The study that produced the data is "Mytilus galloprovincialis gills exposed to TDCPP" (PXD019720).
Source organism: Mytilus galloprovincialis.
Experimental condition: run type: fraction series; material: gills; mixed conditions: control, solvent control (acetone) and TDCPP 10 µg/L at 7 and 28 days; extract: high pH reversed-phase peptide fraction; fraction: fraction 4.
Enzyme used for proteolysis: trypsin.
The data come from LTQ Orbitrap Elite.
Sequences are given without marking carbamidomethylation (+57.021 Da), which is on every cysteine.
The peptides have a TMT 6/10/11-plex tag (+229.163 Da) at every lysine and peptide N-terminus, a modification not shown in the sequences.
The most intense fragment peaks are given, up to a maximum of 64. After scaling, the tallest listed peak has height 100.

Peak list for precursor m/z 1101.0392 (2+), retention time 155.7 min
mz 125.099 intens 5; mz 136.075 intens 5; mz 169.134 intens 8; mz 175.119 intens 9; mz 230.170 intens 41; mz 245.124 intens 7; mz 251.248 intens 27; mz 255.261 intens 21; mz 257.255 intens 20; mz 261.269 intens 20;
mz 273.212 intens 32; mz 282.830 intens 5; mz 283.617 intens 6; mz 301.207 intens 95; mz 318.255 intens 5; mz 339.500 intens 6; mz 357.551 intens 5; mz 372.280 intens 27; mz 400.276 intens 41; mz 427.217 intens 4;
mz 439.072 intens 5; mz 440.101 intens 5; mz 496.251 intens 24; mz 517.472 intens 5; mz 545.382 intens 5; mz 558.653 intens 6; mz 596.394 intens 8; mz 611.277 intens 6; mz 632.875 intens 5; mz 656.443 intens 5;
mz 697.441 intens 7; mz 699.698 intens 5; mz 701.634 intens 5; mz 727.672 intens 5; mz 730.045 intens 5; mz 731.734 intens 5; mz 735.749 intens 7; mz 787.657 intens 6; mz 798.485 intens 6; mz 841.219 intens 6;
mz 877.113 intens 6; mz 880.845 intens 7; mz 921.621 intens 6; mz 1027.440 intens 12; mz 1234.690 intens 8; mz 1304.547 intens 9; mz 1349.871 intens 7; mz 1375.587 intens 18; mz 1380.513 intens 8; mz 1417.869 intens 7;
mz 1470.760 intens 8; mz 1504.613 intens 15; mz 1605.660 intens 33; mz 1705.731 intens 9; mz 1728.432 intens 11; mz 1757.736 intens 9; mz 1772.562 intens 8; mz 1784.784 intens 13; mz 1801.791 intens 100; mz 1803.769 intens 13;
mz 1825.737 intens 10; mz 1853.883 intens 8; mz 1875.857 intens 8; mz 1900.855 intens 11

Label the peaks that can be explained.
| m/z | ion |
|---|---|
| 136.075 | Imm-Y |
| 175.119 | y1 |
| 230.170 | intact tag |
| 245.124 | y2-NH3 |
| 273.212 | a1 |
| 301.207 | b1 |
| 372.280 | a2 |
| 400.276 | b2 |
| 427.217 | internal PVTE |
| 496.251 | y4 |
| 596.394 | b4 |
| 611.277 | y5 |
| 697.441 | b5 |
| 1027.440 | y8 |
| 1304.547 | y10 |
| 1375.587 | y11 |
| 1504.613 | y12 |
| 1605.660 | y13 |
| 1784.784 | y15-NH3 |
| 1801.791 | y15 |
| 1900.855 | y16 |

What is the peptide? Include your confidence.
AVPVTEANYTWEDFSSR
Confidence in the match: secure

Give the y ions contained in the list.
y1, y4, y5, y8, y10, y11, y12, y13, y15 and y16.

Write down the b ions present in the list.
b1, b2, b4 and b5.

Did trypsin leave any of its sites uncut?
No, none.